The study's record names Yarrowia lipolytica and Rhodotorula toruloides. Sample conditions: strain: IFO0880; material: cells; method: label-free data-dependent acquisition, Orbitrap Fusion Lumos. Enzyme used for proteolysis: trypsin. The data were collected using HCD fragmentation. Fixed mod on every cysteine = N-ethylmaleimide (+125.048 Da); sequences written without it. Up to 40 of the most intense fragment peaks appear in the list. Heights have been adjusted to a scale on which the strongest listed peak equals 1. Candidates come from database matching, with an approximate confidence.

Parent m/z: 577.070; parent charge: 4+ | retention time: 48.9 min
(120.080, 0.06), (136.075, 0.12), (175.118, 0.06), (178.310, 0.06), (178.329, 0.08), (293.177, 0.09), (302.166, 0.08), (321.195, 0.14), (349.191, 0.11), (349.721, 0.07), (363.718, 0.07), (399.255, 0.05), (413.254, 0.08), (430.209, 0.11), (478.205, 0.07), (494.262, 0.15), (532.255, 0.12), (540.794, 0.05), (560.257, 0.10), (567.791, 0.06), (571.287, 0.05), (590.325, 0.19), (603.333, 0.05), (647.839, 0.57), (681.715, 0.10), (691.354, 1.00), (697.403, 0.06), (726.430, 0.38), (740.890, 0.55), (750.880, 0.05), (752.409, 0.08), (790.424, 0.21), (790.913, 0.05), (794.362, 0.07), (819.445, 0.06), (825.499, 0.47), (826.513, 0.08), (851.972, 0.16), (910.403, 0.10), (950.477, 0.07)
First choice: YVRPPIVVSDVSRPHPMTVR (good)
Modifications: none
Intensity explained: 71%
Backbone bonds with an ion: 9 of 19
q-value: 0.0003
Order not fixed by the main ion series: Y1-V2, R3-I6, S12-H15, P16-V19
Peak assignments: y1 175.118; y5 603.333; y5²⁺ 302.166; y9²⁺ 540.794; y10²⁺ 590.325; y11²⁺ 647.839; y12²⁺ 691.354; y13²⁺ 740.890; y13³⁺ 494.262; y14²⁺ 790.424; y18³⁺ 681.715; b6 726.430; b6²⁺ 363.718; b7 825.499; b7²⁺ 413.254; b15²⁺ 851.972; Imm-Y 136.075